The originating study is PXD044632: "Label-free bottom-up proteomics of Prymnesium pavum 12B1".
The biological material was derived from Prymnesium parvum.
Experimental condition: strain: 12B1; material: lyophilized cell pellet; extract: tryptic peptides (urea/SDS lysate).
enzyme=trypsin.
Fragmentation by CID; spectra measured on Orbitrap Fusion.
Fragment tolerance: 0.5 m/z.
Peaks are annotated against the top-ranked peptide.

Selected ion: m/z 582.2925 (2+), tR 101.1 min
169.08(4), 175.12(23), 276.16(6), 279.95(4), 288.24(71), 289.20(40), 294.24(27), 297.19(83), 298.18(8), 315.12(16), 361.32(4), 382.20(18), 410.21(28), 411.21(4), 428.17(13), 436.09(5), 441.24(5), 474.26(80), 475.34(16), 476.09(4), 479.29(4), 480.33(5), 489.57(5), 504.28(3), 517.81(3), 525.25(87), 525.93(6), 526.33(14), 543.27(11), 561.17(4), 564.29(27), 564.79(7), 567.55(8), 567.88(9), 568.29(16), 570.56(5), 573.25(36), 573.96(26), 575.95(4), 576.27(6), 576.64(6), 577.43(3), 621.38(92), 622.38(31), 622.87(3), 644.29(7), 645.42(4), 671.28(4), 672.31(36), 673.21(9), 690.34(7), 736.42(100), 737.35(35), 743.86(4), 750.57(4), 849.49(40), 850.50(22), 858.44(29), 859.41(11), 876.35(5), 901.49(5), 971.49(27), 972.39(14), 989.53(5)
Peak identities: y1 175.12, y2 288.24, y3 474.26, y4 621.38, y5 736.42, y6 849.49, y8²⁺ 517.81, b3 315.12, b4 428.17, b5 543.27, b6 690.34, b7 876.35, b8 989.53, b2-H2O 169.08, b3-H2O 297.19, b4-H2O 410.21, b5-H2O 525.25, b6-H2O 672.31, b7-H2O 858.44, b8-H2O 971.49, parent-H2O²⁺ 573.25, y3 13C 475.34, y4 13C 622.38, b6-H2O 13C 673.21, y5 13C 737.35, y6 13C 850.50, b8-H2O 13C 972.39
Interpretation: EGQLDFWLR - high
Modifications: none; Chemical formula: C54H78N14O15; Calculated monoisotopic mass: 1162.5771 Da; Precursor mass error: -5.7 ppm; Share of listed intensity explained: 74%; Cleavages seen: 7 of 8; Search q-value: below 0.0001; From protein: NAD(P)(+)--arginine ADP-ribosyltransferase (AB1Y20_016448, A0AB34IFX3); Residues: 495-503; Residues the ladder does not order: G2-Q3